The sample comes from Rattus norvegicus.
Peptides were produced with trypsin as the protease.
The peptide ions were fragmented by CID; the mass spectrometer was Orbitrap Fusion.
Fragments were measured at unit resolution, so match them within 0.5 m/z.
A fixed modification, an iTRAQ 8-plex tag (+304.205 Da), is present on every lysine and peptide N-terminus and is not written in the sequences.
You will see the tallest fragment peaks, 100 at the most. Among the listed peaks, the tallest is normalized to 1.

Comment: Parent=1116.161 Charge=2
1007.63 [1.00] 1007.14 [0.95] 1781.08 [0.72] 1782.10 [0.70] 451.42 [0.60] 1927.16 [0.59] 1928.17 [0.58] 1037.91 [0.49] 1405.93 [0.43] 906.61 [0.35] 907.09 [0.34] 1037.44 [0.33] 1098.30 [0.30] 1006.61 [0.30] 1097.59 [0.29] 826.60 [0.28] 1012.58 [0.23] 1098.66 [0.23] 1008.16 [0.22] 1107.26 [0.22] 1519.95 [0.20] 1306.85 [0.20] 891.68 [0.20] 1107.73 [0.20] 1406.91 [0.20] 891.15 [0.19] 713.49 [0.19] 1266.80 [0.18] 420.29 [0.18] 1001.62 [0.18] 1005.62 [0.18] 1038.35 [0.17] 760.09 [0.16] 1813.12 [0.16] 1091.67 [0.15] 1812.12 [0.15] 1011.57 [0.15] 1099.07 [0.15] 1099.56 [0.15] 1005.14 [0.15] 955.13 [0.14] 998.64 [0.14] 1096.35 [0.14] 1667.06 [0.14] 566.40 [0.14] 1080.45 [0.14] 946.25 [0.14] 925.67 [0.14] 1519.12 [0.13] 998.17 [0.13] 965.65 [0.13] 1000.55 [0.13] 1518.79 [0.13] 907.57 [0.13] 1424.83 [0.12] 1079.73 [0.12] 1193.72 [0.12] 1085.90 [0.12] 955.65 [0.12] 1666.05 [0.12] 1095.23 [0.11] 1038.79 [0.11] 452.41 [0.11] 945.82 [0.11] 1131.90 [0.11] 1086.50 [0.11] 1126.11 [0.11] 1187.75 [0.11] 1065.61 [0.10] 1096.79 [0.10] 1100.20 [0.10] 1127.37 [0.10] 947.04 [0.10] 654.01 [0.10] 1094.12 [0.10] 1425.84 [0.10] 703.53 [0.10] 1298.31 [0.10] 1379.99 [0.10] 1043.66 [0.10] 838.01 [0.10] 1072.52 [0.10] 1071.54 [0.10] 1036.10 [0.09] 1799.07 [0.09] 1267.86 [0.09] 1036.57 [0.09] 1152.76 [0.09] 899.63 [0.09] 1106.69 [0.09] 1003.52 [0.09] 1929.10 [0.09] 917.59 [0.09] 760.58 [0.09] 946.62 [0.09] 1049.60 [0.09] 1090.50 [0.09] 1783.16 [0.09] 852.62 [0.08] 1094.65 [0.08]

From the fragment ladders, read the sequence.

The precursor at m/z 1116.161, charge 2+, has a neutral mass of 2230.307 Da.

The y ladder begins at 19.018 (water plus a proton) and is read from the C-terminus:
y1 451.42: +432.40 = K(+304.21)
y2 566.40: +114.98 = D
y3 713.49: +147.09 = F
y4 826.60: +113.11 = L/I
y5 925.67: +99.07 = V
y7 1152.76: +227.09 = a gap consistent with A + R, or L/I + N, or Q + V
y8 1266.80: +114.04 = N
y9 1379.99: +113.19 = L/I
y10 1812.12: +432.13 = K(+304.21)
From: last y ion; to: whole peptide (MH+); difference: 419.19 = D with the terminal +304.21

Stepping through the b ions from the N-terminus, beginning from a proton (1.007):
b1 420.29: +419.28 = D with the terminal +304.21
b2 852.62: +432.33 = K(+304.21)
b3 965.65: +113.03 = L/I
b4 1079.73: +114.08 = N
b5 1193.72: +113.99 = N
b6 1306.85: +113.13 = L/I
b7 1405.93: +99.08 = V
b8 1519.12: +113.19 = L/I
b9 1666.05: +146.93 = F
b10 1781.08: +115.03 = D
The whole peptide (MH+ - H2O) lies 432.22 above the last b ion, matching K(+304.21)

Answer: the peptide is DKLNNLVLFDK, with calculated mass 2230.345 Da. The masses do not tell L from I, so that choice is not read from the ladders.

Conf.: 99%
Annotated peaks: 420.29 = b1 | 451.42 = y1 | 452.41 = y1 M+1 | 566.40 = y2 | 713.49 = y3 | 826.60 = y4 | 852.62 = b2 | 906.61 = y10 2+ | 925.67 = y5 | 965.65 = b3 | 1079.73 = b4 | 1107.26 = prec-H2O 2+ | 1152.76 = y7 | 1193.72 = b5 | 1266.80 = y8 | 1267.86 = y8 M+1 | 1306.85 = b6 | 1379.99 = y9 | 1405.93 = b7 | 1406.91 = b7 M+1 | 1519.12 = b8 | 1666.05 = b9 | 1667.06 = b9 M+1 | 1781.08 = b10 | 1782.10 = b10 M+1 | 1812.12 = y10 | 1813.12 = y10 M+1